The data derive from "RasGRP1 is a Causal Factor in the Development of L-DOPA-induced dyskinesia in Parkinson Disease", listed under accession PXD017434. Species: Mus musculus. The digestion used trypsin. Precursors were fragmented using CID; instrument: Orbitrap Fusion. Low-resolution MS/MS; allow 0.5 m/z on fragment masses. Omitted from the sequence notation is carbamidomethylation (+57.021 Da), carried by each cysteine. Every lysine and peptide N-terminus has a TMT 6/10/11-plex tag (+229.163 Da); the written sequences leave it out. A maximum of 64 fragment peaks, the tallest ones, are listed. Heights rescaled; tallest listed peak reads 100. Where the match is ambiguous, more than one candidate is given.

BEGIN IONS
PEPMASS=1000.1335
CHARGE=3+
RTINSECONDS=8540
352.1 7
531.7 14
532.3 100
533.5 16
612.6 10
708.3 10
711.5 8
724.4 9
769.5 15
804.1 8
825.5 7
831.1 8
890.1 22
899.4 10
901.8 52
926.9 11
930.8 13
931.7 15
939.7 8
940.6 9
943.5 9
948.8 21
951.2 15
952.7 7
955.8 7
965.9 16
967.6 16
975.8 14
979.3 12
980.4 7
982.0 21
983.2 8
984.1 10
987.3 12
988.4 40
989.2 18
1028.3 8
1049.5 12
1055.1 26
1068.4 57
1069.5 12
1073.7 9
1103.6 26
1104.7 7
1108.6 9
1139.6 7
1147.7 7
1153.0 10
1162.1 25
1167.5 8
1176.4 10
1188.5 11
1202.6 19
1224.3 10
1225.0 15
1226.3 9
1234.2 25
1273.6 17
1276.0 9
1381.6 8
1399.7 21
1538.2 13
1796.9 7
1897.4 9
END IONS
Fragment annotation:
y4	532.3
y4+i	533.5
b13²⁺	769.5
b14-H2O²⁺	804.1
b5	825.5
b16-H2O²⁺	890.1
y8	901.8
b17-H2O²⁺	939.7
b17²⁺	948.8
y19²⁺	965.9
precursor-H3PO4³⁺	967.6
y9	988.4
b19²⁺ or b20-H3PO4²⁺	1049.5
b8	1068.4
b8+i	1069.5
y10	1103.6
y10+i	1104.7
b9-H2O	1147.7
y11	1202.6
b23-H2O²⁺	1225.0
y12	1273.6
b16	1796.9
Proposed peptides: {"TVS[Phospho]VEGDAPGSDLSTAVDSPGSQPPYR": "55%", "T[Phospho]VSVEGDAPGSDLSTAVDSPGSQPPYR": "35%"}
These differ only in where the modification sits.
Protein match: IQ motif and Sec7 domain 2 (Iqsec2, A0A9L6KDT1)
Location: 297-323
Observed mass: 2997.379 Da